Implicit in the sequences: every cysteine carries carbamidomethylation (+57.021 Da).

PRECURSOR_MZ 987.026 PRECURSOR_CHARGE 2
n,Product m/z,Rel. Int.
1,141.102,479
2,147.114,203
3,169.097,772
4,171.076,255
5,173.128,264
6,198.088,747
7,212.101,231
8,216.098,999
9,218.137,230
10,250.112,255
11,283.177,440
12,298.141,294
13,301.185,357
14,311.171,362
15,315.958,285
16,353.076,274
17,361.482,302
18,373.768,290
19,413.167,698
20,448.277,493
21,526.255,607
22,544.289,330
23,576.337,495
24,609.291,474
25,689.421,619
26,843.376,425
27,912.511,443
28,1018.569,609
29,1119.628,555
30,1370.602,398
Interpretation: GASIPAEDLTSEILQTLSK
Confidence: fairly confident
Modifications: none; Molecular formula: C85H145N21O32; Matched intensity: 46%; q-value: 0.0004; Protein match: Phenylalanine--tRNA ligase alpha subunit (MMYC01_207074, A0A175VVS0); Position in protein: 4-22; Termini: one end was not made by the enzyme; Stretches of unproven order: G1-S3, I4-L9, T10-I13, T16-S18
Fragment annotation:
* 147.114 = y1
* 198.088 = b3-H2O
* 216.098 = b3
* 298.141 = internal PAE
* 311.171 = b4-H2O
* 413.167 = internal PAED
* 448.277 = y4
* 526.255 = internal PAEDL
* 576.337 = y5
* 689.421 = y6
* 1119.628 = y10

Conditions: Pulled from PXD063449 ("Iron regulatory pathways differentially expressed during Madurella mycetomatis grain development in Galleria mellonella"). Derived from Madurella mycetomatis. Conditions of this sample: strain: MM55; material: mycelia; treatment: iron limitation; time: 7 days; medium: iron-deplete yeast nitrogen base with glucose and glutamine, pH 6.5; extract: SDS lysate, FASP tryptic digest. The proteins were cleaved with trypsin. MS instrument: Q Exactive | fragmentation: HCD.